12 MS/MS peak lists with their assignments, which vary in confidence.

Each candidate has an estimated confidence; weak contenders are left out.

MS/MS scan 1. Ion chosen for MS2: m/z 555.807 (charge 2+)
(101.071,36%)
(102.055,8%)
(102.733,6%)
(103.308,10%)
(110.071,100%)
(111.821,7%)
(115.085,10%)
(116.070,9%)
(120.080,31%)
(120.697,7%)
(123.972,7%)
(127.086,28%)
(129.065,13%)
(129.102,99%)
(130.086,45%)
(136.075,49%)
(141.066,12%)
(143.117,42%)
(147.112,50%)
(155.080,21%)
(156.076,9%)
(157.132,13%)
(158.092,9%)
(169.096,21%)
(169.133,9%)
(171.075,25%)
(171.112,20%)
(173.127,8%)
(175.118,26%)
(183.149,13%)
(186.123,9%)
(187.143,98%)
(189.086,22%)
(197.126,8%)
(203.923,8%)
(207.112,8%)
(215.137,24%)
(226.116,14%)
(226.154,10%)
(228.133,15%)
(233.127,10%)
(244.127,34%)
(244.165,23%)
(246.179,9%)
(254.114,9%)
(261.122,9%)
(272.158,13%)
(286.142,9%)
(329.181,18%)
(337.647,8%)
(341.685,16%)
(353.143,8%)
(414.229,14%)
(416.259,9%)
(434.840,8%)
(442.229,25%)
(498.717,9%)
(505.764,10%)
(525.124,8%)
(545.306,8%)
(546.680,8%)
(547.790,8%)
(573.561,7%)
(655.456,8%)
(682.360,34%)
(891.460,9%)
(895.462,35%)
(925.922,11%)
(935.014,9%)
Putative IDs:
1. TINVHEQLR as its M+1 isotope	0.99
Calculated monoisotopic mass: 1108.5989 Da
Assignments: 175.12 y1+, 416.26 y3+, 545.31 y4+, 682.36 y5+, 341.69 y5++, 895.46 y7+, 215.14 b2+, 329.18 b3+, 158.09 y1-NH3+, 197.13 b2-H2O+, 187.14 a2+, 101.07 imm Q, 102.06 imm E, 110.07 imm H

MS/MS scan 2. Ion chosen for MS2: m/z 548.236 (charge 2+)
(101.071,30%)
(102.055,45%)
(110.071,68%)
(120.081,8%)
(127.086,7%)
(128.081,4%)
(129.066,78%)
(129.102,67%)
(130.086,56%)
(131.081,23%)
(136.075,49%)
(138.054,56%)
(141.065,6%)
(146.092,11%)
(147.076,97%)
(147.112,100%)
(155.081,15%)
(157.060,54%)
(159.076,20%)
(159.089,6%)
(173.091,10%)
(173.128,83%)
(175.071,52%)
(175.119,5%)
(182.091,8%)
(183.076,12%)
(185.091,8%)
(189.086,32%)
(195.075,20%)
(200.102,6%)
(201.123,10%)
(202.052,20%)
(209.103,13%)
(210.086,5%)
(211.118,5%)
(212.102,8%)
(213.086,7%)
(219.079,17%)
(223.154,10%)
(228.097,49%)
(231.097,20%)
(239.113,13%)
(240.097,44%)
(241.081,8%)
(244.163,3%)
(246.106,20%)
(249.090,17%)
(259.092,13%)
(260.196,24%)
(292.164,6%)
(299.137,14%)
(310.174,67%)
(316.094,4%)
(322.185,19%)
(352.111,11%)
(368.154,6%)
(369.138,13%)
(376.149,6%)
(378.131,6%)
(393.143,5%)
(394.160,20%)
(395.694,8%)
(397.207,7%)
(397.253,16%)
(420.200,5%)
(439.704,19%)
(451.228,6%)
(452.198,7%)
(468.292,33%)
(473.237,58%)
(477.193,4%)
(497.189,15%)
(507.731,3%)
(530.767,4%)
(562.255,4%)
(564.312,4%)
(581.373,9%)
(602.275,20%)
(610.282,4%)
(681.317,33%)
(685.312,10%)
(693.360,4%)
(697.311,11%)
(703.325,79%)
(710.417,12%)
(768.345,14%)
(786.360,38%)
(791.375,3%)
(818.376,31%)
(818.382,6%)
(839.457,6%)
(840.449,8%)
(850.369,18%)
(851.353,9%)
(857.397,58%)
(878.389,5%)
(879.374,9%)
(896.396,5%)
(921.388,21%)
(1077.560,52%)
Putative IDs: no reliable match

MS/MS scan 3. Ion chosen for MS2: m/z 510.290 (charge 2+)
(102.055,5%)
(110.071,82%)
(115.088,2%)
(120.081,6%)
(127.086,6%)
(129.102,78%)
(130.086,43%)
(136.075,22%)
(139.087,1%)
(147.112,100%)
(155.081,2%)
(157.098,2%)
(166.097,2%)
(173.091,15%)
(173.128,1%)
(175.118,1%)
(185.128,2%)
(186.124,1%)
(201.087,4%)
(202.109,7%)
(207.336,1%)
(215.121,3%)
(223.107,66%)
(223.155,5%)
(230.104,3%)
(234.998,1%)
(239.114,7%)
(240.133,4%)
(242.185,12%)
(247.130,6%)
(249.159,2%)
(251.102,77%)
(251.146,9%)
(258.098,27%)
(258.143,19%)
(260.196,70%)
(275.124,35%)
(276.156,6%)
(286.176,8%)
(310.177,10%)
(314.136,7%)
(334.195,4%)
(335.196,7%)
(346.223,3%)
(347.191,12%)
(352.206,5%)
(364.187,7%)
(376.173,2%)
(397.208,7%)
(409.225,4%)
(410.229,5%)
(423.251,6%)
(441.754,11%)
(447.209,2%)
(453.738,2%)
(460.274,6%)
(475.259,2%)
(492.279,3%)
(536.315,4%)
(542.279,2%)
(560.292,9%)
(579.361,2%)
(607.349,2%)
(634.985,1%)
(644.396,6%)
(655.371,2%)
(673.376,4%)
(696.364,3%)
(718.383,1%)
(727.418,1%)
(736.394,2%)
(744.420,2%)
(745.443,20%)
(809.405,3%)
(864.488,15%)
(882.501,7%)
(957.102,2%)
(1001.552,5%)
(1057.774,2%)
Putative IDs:
1. HHTALLAEK	0.90
Calculated monoisotopic mass: 1018.5560 Da
Assignments: 147.11 y1+, 276.16 y2+, 347.19 y3+, 460.27 y4+, 644.40 y6+, 745.44 y7+, 882.50 y8+, 441.75 y8++, 275.12 b2+, 376.17 b3+, 447.21 b4+, 560.29 b5+, 673.38 b6+, 744.42 b7+, 129.10 y1-H2O+, 130.09 y1-NH3+, 258.14 y2-H2O+, 864.49 y8-H2O+, 542.28 b5-H2O+, 655.37 b6-H2O+, 247.13 a2+, 155.08 int TA-H2O, 173.09 int TA, 185.13 int AL, 201.09 int AE, 239.11 int HT, 286.18 int TAL, 102.06 imm E, 110.07 imm H

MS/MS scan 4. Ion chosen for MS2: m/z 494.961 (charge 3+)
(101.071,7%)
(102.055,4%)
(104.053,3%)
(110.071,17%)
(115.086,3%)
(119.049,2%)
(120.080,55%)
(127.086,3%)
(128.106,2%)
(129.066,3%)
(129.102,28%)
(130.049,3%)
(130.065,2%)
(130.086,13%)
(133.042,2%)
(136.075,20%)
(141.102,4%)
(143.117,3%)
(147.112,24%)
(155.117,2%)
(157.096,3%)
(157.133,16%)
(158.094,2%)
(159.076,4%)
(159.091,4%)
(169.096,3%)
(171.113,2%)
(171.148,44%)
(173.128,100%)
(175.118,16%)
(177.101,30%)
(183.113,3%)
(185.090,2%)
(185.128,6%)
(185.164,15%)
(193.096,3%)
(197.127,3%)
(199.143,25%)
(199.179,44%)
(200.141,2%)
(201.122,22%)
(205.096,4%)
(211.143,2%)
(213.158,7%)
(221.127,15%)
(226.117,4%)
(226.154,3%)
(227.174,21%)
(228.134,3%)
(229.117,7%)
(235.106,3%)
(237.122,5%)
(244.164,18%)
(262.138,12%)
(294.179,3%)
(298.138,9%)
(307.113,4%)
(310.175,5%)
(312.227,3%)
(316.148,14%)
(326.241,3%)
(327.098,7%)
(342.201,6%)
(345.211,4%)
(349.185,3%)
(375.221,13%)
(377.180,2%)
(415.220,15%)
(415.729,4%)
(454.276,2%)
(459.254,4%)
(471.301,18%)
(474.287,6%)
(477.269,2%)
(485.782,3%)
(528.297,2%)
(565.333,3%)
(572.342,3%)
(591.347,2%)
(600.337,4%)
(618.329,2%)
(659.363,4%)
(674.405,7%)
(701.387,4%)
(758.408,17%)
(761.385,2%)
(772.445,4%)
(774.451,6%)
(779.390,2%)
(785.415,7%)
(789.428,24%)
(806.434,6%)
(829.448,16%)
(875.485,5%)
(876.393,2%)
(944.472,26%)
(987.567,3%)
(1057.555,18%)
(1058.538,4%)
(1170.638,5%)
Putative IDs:
1. VVILLDAGTEPAKR as its M+1 isotope	0.99
Calculated monoisotopic mass: 1480.8613 Da
Assignments: 175.12 y1+, 471.30 y4+, 600.34 y5+, 701.39 y6+, 758.41 y7+, 829.45 y8+, 944.47 y9+, 1057.56 y10+, 1170.64 y11+, 199.14 b2+, 312.23 b3+, 158.09 y1-NH3+, 454.28 y4-NH3+, 171.15 a2+, 298.14 int EPA, 326.24 int VIL, 342.20 int LLD, 102.06 imm E

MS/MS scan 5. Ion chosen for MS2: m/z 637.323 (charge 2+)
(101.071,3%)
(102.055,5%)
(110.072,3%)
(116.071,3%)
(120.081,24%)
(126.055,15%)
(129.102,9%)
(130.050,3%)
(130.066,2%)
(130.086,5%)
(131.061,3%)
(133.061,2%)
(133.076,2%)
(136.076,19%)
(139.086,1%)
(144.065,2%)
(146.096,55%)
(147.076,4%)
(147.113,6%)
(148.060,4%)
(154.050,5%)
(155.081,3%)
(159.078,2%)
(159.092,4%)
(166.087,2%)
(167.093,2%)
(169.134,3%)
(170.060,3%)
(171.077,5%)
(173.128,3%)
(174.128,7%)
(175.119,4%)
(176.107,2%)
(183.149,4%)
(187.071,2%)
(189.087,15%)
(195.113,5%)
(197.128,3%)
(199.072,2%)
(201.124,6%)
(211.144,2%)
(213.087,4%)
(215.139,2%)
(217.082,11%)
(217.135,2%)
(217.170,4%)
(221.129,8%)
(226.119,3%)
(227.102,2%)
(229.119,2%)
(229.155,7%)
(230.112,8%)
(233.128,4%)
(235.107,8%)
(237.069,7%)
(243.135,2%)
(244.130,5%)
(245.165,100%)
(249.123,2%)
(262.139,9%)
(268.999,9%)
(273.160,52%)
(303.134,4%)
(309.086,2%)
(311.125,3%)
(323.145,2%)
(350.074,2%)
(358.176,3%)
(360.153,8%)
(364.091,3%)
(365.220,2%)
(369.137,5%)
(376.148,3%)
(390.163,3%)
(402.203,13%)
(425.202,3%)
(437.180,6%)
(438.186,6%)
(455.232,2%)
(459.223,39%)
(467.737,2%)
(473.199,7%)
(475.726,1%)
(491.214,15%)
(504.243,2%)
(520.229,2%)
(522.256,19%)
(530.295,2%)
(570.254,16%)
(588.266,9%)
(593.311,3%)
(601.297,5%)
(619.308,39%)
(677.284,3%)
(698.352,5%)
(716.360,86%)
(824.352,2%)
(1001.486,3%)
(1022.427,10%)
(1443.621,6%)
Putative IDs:
1. (+26.02)-VFEGVPPPYDK	0.90
Calculated monoisotopic mass: 1272.6390 Da
Assignments: 147.11 y1+, 262.14 y2+, 425.20 y3+, 522.26 y4+, 619.31 y5+, 716.36 y6+, 1001.49 y9+, 273.16 b2+, 402.20 b3+, 459.22 b4+, 129.10 y1-H2O+, 130.09 y1-NH3+, 244.13 y2-H2O+, 504.24 y4-H2O+, 601.30 y5-H2O+, 698.35 y6-H2O+, 245.17 a2+, 159.08 int EG-CO, 169.13 int VP-CO, 187.07 int EG, 195.11 int PP, 197.13 int VP, 358.18 int PPY, 376.15 int PYD, 455.23 int PPPY, 473.20 int PPYD, 570.25 int PPPYD, 102.06 imm E, 120.08 imm F, 136.08 imm Y

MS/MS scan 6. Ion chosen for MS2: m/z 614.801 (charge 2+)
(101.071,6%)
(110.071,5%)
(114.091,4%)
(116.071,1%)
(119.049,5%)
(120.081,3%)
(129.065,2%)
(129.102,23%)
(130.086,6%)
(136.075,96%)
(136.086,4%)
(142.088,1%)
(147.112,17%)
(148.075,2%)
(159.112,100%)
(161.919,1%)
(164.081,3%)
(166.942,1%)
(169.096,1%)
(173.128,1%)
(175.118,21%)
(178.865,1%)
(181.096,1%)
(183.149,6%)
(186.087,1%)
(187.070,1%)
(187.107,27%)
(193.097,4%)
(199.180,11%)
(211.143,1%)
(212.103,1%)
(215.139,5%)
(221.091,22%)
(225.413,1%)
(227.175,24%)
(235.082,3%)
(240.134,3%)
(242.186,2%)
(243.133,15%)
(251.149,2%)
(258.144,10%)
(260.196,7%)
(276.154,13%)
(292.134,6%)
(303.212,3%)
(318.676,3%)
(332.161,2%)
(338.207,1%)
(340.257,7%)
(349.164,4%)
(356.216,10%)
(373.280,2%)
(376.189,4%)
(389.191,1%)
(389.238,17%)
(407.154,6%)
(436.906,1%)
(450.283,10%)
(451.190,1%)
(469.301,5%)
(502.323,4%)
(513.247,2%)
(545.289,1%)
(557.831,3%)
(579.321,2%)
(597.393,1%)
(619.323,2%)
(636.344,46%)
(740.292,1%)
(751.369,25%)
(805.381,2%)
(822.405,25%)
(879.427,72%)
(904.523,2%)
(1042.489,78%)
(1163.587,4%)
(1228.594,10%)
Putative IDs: unknown

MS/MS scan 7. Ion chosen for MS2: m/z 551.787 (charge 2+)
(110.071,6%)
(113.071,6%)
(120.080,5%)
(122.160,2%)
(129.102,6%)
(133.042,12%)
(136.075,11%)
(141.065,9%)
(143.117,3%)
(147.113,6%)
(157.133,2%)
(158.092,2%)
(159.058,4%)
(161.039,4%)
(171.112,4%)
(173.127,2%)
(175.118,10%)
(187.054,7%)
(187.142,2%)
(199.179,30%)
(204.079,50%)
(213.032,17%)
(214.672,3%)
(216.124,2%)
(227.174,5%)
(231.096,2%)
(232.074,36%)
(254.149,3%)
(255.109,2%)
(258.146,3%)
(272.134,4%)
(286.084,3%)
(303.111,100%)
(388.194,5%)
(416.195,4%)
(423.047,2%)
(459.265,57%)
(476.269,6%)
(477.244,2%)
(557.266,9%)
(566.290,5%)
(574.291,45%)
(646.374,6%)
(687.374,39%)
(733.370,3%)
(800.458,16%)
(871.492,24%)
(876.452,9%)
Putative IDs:
1. C(+57.02)AALIN(+0.98)GLNR	0.99
Calculated monoisotopic mass: 1101.5601 Da
Assignments: 175.12 y1+, 459.27 y4+, 574.29 y5+, 687.37 y6+, 800.46 y7+, 871.49 y8+, 232.07 b2+, 303.11 b3+, 416.20 b4+, 158.09 y1-NH3+, 272.13 y2-NH3+, 557.27 y5-NH3+, 133.04 a1+, 204.08 a2+, 143.12 int GL-CO, 171.11 int GL, 199.18 int LI-CO, 227.17 int LI

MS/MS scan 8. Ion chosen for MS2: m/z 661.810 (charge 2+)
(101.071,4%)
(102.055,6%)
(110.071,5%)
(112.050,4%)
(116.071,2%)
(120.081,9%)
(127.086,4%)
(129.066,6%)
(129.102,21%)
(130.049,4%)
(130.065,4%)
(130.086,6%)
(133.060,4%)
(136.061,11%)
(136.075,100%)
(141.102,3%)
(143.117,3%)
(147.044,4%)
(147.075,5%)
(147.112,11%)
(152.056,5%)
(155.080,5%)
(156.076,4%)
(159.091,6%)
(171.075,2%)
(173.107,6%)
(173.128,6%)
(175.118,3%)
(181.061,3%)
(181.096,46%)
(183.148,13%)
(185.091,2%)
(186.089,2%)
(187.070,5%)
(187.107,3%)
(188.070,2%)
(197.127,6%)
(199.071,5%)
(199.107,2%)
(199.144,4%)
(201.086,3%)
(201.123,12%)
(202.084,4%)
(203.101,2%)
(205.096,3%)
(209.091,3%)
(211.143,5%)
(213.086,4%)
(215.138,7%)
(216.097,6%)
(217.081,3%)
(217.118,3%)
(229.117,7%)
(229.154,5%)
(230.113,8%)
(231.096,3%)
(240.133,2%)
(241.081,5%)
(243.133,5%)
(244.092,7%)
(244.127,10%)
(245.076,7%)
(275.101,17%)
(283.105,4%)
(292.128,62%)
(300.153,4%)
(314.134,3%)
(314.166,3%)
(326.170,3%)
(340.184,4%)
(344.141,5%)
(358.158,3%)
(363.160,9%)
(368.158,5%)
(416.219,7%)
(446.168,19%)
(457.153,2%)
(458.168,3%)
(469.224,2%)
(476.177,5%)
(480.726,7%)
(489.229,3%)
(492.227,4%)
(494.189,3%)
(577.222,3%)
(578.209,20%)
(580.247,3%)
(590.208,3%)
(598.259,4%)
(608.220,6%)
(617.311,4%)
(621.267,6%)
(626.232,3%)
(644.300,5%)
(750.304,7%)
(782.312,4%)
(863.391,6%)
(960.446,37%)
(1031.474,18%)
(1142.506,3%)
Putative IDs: none found

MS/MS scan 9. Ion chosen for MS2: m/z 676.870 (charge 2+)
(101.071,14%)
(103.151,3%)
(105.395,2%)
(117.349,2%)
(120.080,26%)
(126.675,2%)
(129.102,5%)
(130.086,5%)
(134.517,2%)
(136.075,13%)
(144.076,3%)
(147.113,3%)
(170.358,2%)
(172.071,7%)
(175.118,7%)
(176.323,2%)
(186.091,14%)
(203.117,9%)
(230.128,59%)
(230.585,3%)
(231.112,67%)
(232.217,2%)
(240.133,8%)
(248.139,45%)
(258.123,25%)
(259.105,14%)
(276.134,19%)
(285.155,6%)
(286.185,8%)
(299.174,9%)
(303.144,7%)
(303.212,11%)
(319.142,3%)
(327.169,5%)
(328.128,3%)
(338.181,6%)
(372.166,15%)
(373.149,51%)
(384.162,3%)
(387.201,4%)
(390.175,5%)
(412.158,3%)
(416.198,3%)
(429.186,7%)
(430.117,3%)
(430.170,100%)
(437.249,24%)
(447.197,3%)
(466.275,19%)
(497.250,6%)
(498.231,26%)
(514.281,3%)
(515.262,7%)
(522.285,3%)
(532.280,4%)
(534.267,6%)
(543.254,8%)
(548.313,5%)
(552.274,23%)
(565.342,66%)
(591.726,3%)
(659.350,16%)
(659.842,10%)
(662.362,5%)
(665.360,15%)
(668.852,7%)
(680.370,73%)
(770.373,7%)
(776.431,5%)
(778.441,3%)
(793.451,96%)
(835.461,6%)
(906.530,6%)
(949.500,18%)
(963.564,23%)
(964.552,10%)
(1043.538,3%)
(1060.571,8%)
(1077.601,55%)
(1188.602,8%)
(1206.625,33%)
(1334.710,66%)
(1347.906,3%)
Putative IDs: none found

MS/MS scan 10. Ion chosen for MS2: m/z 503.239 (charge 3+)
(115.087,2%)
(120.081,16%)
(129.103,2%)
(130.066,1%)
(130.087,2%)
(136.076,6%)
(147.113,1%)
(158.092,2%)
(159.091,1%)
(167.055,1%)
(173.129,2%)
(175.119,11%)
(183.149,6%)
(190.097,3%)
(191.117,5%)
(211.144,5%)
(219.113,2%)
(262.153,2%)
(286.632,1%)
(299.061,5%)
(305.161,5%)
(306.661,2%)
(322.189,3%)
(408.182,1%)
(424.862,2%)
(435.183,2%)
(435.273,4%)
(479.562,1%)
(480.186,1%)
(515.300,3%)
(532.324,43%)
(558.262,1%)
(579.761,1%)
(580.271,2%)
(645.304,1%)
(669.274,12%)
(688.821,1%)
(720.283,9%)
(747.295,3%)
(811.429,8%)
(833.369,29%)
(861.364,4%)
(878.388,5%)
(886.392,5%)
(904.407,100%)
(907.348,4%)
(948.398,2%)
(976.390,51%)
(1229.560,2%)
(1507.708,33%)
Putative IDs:
1. AFNMFVLDPIFR with a calcium ion in place of two protons (+37.947 Da); the site is not settled	0.40
Assignments: 175.12 y1+, 322.19 y2+, 435.27 y3+, 532.32 y4+, 645.30 y10++, 479.56 y11+++, 219.11 b2+, 976.39 b8+, 158.09 y1-NH3+, 515.30 y4-NH3+, 191.12 a2+, 305.16 a3+, 948.40 a8+, 1507.71 precursor+, 120.08 imm F

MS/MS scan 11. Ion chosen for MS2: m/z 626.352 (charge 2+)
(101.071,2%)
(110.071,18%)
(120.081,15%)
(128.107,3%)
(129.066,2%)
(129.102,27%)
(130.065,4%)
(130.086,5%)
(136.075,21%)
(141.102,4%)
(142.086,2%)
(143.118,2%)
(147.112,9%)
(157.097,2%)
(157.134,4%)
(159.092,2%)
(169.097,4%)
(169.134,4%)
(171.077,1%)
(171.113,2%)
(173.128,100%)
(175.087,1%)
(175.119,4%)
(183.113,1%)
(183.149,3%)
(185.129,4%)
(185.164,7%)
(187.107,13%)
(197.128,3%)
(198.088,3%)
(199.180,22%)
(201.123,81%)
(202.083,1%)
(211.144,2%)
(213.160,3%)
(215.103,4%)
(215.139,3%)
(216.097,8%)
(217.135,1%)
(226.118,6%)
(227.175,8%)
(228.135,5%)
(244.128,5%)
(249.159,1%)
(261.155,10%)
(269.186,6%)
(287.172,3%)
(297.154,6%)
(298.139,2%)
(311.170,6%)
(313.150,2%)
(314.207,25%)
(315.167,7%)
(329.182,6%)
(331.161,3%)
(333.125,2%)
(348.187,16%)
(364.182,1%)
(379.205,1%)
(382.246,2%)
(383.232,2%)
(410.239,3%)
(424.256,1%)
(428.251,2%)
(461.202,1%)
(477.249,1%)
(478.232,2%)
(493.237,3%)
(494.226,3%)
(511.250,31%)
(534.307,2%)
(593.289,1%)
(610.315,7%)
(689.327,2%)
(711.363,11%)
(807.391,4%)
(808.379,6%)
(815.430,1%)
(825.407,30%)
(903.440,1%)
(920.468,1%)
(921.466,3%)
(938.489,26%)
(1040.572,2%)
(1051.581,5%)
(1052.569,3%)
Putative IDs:
1. SLIINTVYSNK	0.99
Calculated monoisotopic mass: 1250.6871 Da
Assignments: 147.11 y1+, 261.16 y2+, 348.19 y3+, 511.25 y4+, 610.32 y5+, 711.36 y6+, 825.41 y7+, 938.49 y8+, 1051.58 y9+, 201.12 b2+, 314.21 b3+, 129.10 y1-H2O+, 130.09 y1-NH3+, 244.13 y2-NH3+, 331.16 y3-NH3+, 493.24 y4-H2O+, 494.23 y4-NH3+, 593.29 y5-NH3+, 807.39 y7-H2O+, 808.38 y7-NH3+, 921.47 y8-NH3+, 183.11 b2-H2O+, 173.13 a2+, 198.09 int NT-H2O, 199.18 int LI-CO, 202.08 int SN, 216.10 int NT, 227.18 int LI, 228.14 int IN, 297.15 int NTV-H2O, 311.17 int INT-H2O, 315.17 int NTV, 329.18 int INT, 428.25 int INTV, 136.08 imm Y

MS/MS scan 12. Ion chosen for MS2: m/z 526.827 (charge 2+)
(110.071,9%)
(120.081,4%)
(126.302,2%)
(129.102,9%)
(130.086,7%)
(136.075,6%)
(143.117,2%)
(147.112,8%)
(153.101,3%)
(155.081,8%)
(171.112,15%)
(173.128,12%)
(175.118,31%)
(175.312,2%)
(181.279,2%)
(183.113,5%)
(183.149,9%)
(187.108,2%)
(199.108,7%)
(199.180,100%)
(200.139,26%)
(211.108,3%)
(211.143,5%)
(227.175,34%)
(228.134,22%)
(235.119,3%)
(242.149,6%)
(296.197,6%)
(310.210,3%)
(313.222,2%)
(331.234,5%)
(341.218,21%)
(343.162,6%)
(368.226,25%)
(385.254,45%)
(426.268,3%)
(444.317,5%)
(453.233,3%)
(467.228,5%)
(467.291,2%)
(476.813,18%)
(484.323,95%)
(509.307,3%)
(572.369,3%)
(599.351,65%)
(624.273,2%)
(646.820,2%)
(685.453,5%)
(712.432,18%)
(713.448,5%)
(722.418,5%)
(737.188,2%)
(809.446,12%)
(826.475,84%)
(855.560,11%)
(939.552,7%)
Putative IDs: no peptide assigned

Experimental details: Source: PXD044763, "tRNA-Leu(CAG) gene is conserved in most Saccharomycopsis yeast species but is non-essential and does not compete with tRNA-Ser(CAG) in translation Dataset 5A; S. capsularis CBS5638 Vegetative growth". The sample originates from Saccharomycopsis capsularis. Proteins were cut into peptides with trypsin. Instrument: Q Exactive. Fragments with a clear isotope pattern were recalculated as singly charged ions.